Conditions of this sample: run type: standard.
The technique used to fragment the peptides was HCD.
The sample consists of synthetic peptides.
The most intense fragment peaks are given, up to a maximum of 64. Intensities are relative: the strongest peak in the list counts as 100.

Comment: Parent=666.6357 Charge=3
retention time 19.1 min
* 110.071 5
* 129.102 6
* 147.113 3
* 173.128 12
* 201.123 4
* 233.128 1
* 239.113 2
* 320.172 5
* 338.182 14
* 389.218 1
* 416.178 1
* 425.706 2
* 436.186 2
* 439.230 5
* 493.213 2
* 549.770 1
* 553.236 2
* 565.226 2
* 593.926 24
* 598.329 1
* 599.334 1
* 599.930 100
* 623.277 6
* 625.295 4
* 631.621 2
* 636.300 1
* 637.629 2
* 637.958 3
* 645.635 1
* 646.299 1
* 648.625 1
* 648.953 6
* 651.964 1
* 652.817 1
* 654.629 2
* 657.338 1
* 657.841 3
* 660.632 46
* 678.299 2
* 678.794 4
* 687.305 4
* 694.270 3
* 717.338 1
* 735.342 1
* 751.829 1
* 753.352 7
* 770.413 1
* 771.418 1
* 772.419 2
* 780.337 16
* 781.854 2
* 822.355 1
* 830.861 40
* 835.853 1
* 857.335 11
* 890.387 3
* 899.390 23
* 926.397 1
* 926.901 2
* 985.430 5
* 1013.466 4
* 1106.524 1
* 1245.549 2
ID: SIHTGEQPYKYEEC[Carbamidomethyl]EK
Reliability: 99%
Mods: carbamidomethylation on C14
Theoretical neutral mass: 1996.8837 Da
Intensity explained: 86%
Observed mass: 1996.885 Da
Residues the ladder does not order: C14-E15
Ion assignments:
- 599.93: y14+++
- 660.63: precursor-H2O+++
- 830.86: y13++
- 899.39: y14++
- 780.34: y12++
- 338.18: b3
- 173.13: a2
- 857.34: y6
- 753.35: b7
- 129.10: y1-H2O
- 623.28: y9++
- 110.07: Imm-H
- 439.23: b4
- 320.17: b3-H2O
- 985.43: y7
- 201.12: b2
- 687.31: y10++
- 678.79: y10-NH3++
- 625.30: b6
- 1013.47: b9
- 637.96: y15+++ 13C
- 694.27: y5
- 147.11: y1
- 890.39: y14-H2O++
- 781.85: b13++
- 926.90: b15++ 13C
- 565.23: y4
- 425.71: b8++
- 678.30: y10-H2O++
- 1245.55: y9
- 493.21: y7++
- 637.63: y15+++
- 239.11: int HT
- 436.19: y3
- 389.22: int PYK
- 717.34: b12++
- 926.40: b15++
- 751.83: y11++
- 652.82: b11++
- 735.34: b7-H2O
- 822.36: y13-NH3++
- 416.18: int TGEQ